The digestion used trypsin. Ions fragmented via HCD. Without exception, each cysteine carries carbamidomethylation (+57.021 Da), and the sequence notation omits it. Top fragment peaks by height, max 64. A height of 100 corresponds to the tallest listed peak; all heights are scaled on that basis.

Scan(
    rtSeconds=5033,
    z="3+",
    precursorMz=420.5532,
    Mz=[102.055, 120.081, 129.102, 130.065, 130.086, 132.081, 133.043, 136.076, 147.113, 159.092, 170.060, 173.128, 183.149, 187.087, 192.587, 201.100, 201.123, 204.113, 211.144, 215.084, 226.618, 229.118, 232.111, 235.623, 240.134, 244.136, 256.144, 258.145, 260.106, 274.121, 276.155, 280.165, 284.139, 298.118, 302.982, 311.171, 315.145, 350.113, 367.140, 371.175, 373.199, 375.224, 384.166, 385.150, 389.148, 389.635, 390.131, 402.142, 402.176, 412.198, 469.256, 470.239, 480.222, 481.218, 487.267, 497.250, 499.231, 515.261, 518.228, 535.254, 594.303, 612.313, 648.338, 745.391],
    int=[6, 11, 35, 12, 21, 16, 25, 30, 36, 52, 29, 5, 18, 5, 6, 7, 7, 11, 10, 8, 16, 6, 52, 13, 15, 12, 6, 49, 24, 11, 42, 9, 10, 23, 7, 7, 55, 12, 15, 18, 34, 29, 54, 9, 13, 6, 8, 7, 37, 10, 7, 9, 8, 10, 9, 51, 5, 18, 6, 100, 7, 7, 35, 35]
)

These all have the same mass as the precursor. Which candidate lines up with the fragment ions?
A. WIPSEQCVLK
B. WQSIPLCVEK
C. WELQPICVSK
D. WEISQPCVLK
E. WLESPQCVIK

It's B: WQSIPLCVEK.

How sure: 99%
Interpreted peaks:
- y4+, 535.254
- b2+, 315.145
- b3-H2O+, 384.166
- immonium W, 159.092
- CV-CO internal, 232.111
- b4-H2O+, 497.250
- y2-H2O+, 258.145
- y2+, 276.155
- b3+, 402.176
- y1+, 147.113
- y5+, 648.338
- y6+, 745.391
- y1-H2O+, 129.102
- y6++, 373.199
- y3+, 375.224
- immonium C(cam), 133.043
- CV internal, 260.106
- b2-NH3+, 298.118
- y1-NH3+, 130.086
- IP-CO internal, 183.149
- b4+, 515.261
- PLC internal, 371.175
- CVE internal, 389.148
- LC internal, 274.121
- IP internal, 211.144
- PLCV internal, 470.239
- b3-NH3+, 385.150
- a4+, 487.267
- b5-H2O+, 594.303
- SI internal, 201.123
- b5+, 612.313
- y4-NH3+, 518.228
- VE internal, 229.118
- immonium E, 102.055
- SI-CO internal, 173.128